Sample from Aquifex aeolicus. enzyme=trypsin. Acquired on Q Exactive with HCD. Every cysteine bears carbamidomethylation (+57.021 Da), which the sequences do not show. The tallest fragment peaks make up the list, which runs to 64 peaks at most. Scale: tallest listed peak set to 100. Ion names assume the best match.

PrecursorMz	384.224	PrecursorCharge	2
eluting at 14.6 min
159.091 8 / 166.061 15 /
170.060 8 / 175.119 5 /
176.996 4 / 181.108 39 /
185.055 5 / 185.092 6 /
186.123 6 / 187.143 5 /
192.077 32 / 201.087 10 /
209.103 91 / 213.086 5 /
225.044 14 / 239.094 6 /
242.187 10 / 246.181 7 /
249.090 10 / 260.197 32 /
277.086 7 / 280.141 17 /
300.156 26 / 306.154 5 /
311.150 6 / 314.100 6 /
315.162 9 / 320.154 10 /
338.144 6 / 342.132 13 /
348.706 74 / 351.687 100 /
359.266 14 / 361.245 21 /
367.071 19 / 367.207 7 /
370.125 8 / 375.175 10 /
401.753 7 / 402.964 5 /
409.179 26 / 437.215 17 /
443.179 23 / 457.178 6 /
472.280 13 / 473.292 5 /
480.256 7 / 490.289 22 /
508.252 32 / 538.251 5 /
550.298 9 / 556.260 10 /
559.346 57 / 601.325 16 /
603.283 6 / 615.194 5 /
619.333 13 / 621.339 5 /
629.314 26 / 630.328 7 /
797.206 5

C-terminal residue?
K = lysine.

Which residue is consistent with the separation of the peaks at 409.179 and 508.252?
A residue mass of 99.068, that of valine (V), matches the observed gap of 99.073.

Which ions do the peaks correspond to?
- a2, 181.108
- b2, 209.103
- y2-H2O, 242.187
- y2, 260.197
- b3, 280.141
- int. AEV, 300.156
- int. HAE, 338.144
- y6^2, 348.706
- y3, 359.266
- b4, 409.179
- int. HAEV, 437.215
- a5, 480.256
- b5, 508.252
- y5, 559.346
- b6, 621.339

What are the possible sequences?
AHAEVLK
ID confidence: firm

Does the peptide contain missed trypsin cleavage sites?
Zero.